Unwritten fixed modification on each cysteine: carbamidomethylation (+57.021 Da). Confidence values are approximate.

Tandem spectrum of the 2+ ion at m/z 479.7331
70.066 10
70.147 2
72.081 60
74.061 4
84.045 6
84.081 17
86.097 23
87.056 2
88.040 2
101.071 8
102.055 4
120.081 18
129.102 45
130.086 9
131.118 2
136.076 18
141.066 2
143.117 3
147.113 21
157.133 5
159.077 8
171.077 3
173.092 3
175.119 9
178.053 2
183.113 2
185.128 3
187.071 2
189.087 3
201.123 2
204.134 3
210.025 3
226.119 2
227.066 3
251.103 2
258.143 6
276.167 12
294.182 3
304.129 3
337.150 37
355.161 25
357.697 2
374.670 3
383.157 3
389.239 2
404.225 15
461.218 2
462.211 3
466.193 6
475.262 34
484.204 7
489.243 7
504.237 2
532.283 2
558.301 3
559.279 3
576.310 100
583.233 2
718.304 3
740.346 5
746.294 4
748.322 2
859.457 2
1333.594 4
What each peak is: 576.310 -> y(5)+ | 72.081 -> immonium V | 475.262 -> y(4)+ | 355.161 -> a(4)+ | 404.225 -> y(3)+ | 276.167 -> y(2)+ | 175.119 -> y(1)+ | 101.071 -> immonium Q | 484.204 -> b(5)+ | 258.143 -> int(GVT) | 466.193 -> b(5)-H2O+ | 84.045 -> a(1)+ | 74.061 -> immonium T | 383.157 -> b(4)+ | 559.279 -> y(5)-NH3+ | 173.092 -> int(TA) | 227.066 -> b(2)+ | 558.301 -> y(5)-H2O+ | 201.123 -> int(VT) | 88.040 -> immonium D | 357.697 -> y(7)-H2O++ | 183.113 -> int(VT-H2O)
Proposed peptides:
  [Gln->pyro-Glu]-QDGVTAQTR 99%
Modified residues: cyclisation to pyroglutamate on the N-terminus; Molecular formula: C38H63N13O16; Monoisotopic mass: 957.4516 Da; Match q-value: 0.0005; From protein: Peptidase family M1 (SAMN05444388_101750, A0A1M5H924); Neutral mass: 957.452 Da

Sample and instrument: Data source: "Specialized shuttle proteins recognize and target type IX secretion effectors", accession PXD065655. The sample was sourced from Flavobacterium johnsoniae. The sample: strain: CJ1827 (streptomycin-resistant derivative of ATCC 17061); material: cell lysate; medium: Casitone Yeast Extract (CYE); extract: anti-GFP co-immunoprecipitation after DSSO cross-linking. The protease here was trypsin. Data acquired on Q Exactive Plus. Peaks come from MaxQuant's processed lists, in which most multiply charged fragments are given as 1+.